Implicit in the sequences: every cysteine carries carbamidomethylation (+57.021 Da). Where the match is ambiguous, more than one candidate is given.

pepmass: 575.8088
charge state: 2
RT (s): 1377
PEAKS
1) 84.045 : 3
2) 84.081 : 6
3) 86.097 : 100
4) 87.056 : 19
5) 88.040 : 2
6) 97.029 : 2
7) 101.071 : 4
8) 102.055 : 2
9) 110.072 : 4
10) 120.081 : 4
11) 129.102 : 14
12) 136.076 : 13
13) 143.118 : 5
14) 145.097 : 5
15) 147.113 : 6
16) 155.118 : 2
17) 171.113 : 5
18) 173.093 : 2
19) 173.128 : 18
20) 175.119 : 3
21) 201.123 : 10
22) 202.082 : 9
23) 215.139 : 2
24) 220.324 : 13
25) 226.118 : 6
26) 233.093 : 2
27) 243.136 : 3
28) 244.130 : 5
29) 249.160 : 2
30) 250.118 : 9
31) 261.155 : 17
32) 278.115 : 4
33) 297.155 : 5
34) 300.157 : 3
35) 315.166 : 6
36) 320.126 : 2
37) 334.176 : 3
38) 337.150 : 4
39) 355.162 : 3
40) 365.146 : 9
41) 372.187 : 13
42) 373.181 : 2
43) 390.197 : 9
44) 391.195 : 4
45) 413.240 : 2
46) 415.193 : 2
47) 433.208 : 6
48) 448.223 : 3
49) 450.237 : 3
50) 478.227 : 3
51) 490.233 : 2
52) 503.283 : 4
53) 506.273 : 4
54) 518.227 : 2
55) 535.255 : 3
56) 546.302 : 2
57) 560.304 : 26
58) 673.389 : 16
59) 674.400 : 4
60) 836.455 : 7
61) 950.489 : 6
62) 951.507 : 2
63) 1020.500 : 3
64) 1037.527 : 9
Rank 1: ISNYLGIENK
ID confidence: 99%
Mods: none
Chemical formula: C51H83N13O17
Calculated monoisotopic mass: 1149.6030 Da
Mass error: +0.1 ppm
Bond coverage: 9 of 9
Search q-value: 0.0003
Precursor neutral mass: 1149.603 Da
Labelled peaks:
imm(E-H2O): 84.045
imm(K-NH3): 84.081
imm(L/I): 86.097
imm(N): 87.056
imm(E): 102.055
y1-H2O: 129.102
imm(Y): 136.076
internal LG-CO: 143.118
y1: 147.113
internal LG: 171.113
a2: 173.128
b2: 201.123
internal SN: 202.082
internal IE-CO: 215.139
internal IE: 243.136
y2-NH3: 244.130
internal NY-CO: 250.118
y2: 261.155
internal NY: 278.115
b3-H2O: 297.155
internal GIE: 300.157
b3: 315.166
internal YLG: 334.176
internal SNY: 365.146
y3-H2O: 372.187
y3: 390.197
internal NYL: 391.195
internal LGIE: 413.240
a4: 450.237
b4: 478.227
y4: 503.283
y5: 560.304
y6: 673.389
y7: 836.455
y8: 950.489
y9-NH3: 1020.500
y9: 1037.527

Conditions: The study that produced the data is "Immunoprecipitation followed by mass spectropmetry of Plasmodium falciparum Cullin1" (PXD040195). The sample under study is from Plasmodium falciparum 3D7. Sample conditions: material: parasite lysate (asexual erythrocytic stages); genotype: GFP-expressing control; treatment: GFP-Trap immunoprecipitation; time: asynchronous culture; medium: RPMI 1640-albumax with human erythrocytes; extract: GFP-Trap eluate, in-gel tryptic digest. The sample was digested using trypsin. Measured on Q Exactive HF (HCD).